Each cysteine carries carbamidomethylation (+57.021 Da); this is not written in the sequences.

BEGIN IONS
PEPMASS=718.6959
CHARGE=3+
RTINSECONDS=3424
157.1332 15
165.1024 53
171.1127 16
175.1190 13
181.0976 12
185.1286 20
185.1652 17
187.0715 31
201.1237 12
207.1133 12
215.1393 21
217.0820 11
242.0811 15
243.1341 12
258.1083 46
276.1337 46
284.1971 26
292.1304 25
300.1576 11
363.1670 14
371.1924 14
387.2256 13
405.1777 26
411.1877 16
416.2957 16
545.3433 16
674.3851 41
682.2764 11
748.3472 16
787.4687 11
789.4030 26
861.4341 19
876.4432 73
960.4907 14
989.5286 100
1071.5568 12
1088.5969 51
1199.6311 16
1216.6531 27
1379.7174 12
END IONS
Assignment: FQEIGEAYQVLSDEELRK (very strong)
PTMs: none; Calculated monoisotopic mass: 2153.0641 Da; Share of listed intensity explained: 66%; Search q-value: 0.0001; Species: Madurella mycetomatis; Measured neutral mass: 2153.066 Da; Stretches of unproven order: F1-Q2, I4-A7, S12-D13, L16-K18
Fragment ions: 171.1127 internal-IG, 187.0715 internal-GE, 201.1237 internal-LS, 215.1393 internal-EI-CO, 243.1341 internal-EI, 258.1083 internal-QE, 276.1337 b2, 292.1304 internal-YQ, 300.1576 internal-EIG, 363.1670 internal-AYQ, 371.1924 internal-QEI, 405.1777 b3, 416.2957 y3, 545.3433 y4, 674.3851 y5, 876.4432 y7, 989.5286 y8, 1088.5969 y9, 1199.6311 y10-NH3, 1216.6531 y10, 1379.7174 y11

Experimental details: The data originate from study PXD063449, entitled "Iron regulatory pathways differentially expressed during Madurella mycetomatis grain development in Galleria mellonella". The sample originates from Madurella mycetomatis. Peptides were produced with trypsin as the protease. Which instrument and fragmentation? Q Exactive and HCD.